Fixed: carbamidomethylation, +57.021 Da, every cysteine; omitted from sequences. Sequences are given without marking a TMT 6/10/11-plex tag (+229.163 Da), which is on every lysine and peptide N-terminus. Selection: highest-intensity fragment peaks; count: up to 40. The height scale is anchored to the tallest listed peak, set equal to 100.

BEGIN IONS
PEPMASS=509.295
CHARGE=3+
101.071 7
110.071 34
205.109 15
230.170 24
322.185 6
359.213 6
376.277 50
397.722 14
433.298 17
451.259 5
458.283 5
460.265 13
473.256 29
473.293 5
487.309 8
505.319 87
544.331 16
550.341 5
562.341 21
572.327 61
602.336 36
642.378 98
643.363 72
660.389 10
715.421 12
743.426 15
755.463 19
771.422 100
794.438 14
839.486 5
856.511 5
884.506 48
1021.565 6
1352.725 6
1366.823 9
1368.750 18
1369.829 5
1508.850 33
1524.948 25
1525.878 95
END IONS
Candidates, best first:
#1 ENVAQLHEK (confident, 99%)
Modified residues: only the fixed ones
Chemical formula: C61[13C]8H114N16[15N]2O20
Monoisotopic mass: 1524.8666 Da
Measured neutral mass: 1524.863 Da
Residues whose order the peaks leave open: none
Fragment matches:
b5: 771.422
y3: 642.378
parent: 1525.878
y2: 505.319
b4: 643.363
b3: 572.327
y1: 376.277
b6: 884.506
Imm-H: 110.071
b2: 473.256
whole tag: 230.170
y4: 755.463
a3: 544.331
a5: 743.426
y2-18: 487.309
Imm-Q: 101.071
b1: 359.213
b7: 1021.565
a6: 856.511

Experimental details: organism=Mus musculus. Digested with trypsin. Instrument for these spectra: Orbitrap Fusion Lumos. Multiply charged fragments may be listed at their singly charged m/z, since the data were charge-deconvoluted.